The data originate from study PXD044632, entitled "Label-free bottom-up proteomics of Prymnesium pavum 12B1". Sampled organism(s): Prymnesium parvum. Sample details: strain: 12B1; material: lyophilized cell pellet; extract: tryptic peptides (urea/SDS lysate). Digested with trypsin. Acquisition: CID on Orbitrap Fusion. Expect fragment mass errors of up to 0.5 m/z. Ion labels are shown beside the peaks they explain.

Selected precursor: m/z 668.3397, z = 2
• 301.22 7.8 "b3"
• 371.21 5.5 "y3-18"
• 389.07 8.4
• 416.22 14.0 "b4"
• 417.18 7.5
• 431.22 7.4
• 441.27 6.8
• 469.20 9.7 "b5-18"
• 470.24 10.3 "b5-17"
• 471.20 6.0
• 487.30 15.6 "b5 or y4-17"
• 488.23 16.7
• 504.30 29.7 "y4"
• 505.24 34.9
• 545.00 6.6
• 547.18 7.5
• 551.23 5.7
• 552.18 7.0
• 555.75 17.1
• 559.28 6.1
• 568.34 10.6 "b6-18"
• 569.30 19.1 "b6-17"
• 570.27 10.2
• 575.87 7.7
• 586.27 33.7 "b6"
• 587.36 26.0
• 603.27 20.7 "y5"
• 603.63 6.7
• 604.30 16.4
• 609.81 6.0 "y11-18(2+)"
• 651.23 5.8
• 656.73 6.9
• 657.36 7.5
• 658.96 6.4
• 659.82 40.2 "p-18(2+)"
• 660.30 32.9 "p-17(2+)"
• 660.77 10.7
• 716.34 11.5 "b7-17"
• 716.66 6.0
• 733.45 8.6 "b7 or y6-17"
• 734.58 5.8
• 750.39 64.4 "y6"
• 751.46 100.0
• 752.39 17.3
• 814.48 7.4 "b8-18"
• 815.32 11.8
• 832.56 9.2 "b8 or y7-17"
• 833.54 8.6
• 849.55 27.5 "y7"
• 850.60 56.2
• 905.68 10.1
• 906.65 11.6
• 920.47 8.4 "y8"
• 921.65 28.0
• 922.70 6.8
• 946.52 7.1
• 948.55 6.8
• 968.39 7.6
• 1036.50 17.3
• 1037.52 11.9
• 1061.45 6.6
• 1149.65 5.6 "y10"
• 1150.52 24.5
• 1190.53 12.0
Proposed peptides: {"VSNDAVFVDLEK": "very strong"}
Mods: none | Molecular formula: C59H94N14O21 | Theoretical neutral mass: 1334.6718 Da | Mass error: -5.2 ppm | Intensity explained: 40%